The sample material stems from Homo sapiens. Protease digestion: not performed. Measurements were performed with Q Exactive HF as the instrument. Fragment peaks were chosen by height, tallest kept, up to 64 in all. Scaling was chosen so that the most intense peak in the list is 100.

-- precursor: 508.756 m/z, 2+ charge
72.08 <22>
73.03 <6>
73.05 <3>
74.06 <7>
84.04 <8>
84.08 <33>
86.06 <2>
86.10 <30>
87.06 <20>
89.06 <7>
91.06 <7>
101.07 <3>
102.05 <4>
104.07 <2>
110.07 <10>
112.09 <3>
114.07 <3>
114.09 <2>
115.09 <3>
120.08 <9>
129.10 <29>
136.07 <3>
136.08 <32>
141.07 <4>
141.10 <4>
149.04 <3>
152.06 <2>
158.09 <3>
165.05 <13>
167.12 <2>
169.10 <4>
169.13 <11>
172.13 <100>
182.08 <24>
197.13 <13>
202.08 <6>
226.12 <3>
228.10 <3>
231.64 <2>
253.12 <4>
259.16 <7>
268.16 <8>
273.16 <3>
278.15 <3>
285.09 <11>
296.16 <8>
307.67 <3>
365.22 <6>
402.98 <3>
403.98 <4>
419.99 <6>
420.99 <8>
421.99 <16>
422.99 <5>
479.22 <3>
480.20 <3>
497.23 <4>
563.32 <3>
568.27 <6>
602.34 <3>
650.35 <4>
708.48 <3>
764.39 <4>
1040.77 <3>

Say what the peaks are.
72.08 [imm. V] | 74.06 [imm. T] | 87.06 [imm. N] | 136.08 [imm. Y] | 169.13 [a_2] | 182.08 [y_1] | 197.13 [b_2] | 253.12 [y_2] | 268.16 [b_3] | 278.15 [internal-PPT-H2O] | 296.16 [internal-PPT] | 365.22 [b_4] | 497.23 [internal-PPTSN] | 563.32 [b_6] | 568.27 [internal-PPTSNA] | 650.35 [b_7] | 764.39 [b_8]

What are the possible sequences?
PVAPPTSNAY
Confidence in the match: confident, 99%
Other candidates: none